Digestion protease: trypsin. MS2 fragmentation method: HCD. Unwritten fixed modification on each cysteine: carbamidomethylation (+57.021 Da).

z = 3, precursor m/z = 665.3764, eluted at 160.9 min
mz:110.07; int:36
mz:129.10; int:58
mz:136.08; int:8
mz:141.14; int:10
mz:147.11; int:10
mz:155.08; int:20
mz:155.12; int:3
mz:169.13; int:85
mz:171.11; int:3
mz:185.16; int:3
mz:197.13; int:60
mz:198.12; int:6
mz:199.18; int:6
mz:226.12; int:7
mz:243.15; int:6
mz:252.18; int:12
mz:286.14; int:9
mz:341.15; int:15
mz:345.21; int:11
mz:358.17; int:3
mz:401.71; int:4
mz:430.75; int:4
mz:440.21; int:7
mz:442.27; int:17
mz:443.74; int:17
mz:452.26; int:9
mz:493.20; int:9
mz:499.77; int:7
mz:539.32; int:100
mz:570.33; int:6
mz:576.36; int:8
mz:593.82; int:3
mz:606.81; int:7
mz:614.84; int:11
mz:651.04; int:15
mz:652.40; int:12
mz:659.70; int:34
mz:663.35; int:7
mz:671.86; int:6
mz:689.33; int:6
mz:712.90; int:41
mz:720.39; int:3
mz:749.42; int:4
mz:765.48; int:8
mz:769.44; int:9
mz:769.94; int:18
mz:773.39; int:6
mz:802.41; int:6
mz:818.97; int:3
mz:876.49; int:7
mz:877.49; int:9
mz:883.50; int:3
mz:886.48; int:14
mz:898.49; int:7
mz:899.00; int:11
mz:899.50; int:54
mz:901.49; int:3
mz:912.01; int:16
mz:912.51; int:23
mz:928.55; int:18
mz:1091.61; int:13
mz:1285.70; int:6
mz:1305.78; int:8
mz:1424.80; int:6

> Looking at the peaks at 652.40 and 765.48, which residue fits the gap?
The separation is 113.08, consistent with leucine or isoleucine (L/I) at residue mass 113.08.

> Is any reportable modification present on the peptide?
Yes. What should be reported: carbamylation on the N-terminus.

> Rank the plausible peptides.
- (+43.01)-KADVIPVHYYLIPPPTK	98%

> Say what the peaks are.
539.32 is y5, 169.13 is internal PV-CO, 197.13 is internal PV, 129.10 is y1-H2O, 712.90 is y12^2, 110.07 is imm H, 659.70 is precursor-NH3^3, 912.51 is y16^2 isotope, 928.55 is y8, 443.74 is b8-NH3^2, 442.27 is y4, 912.01 is y16^2, 341.15 is b3-NH3, 886.48 is b8-NH3, 1091.61 is y9, 652.40 is y6, 614.84 is y10^2, 345.21 is y3, 147.11 is y1, 769.44 is y13^2, 286.14 is internal ADV, 452.26 is b8^2, 136.08 is imm Y, 765.48 is y7, 226.12 is b2-NH3, 606.81 is b10-NH3^2, 663.35 is b11-NH3^2, 440.21 is b4-NH3, 876.49 is y15^2, 773.39 is internal PVHYYL, 1424.80 is y12, 570.33 is b5, 243.15 is b2, 671.86 is b11^2, 749.42 is b7-NH3, 358.17 is b3, 818.97 is y14^2